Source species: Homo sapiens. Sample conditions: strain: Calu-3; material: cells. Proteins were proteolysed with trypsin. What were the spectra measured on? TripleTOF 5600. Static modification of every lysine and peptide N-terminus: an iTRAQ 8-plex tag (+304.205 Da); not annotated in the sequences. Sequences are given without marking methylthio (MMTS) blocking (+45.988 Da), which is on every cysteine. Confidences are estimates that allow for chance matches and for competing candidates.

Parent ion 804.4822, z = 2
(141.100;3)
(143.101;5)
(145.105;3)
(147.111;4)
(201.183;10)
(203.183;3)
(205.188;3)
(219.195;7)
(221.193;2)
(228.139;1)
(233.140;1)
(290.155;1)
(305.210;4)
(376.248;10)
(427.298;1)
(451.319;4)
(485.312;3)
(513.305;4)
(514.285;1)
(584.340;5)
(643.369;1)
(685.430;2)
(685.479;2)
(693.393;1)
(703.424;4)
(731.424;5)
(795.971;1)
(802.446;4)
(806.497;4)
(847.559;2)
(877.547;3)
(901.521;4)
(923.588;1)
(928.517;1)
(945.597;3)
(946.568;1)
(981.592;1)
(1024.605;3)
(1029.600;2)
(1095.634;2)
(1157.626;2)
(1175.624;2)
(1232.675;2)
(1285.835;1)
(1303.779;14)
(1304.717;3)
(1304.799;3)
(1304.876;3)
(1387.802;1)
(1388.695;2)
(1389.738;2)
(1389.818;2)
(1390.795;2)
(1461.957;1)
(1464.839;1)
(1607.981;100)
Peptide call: AHAFAVQQK (99%)
Modified residues: only the fixed ones; Molecular formula: C59[13C]14H118N20[15N]2O18; Intensity explained: 23%; Bond coverage: 7 of 8; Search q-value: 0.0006; From protein: Plectin (PLEC, Q15149); Residues: 2190-2198; Organism: Homo sapiens; Order not fixed by the main ion series: none
Annotated peaks: y1 (451.319), y4 (806.497), y5 (877.547), y6 (1024.605), y7 (1095.634), y8 (1232.675), b1 (376.248), b2 (513.305), b3 (584.340), b4 (731.424), b5 (802.446), b6 (901.521), b8 (1157.626), a2 (485.312), prec-NH3²⁺ (795.971), tag ion (305.210)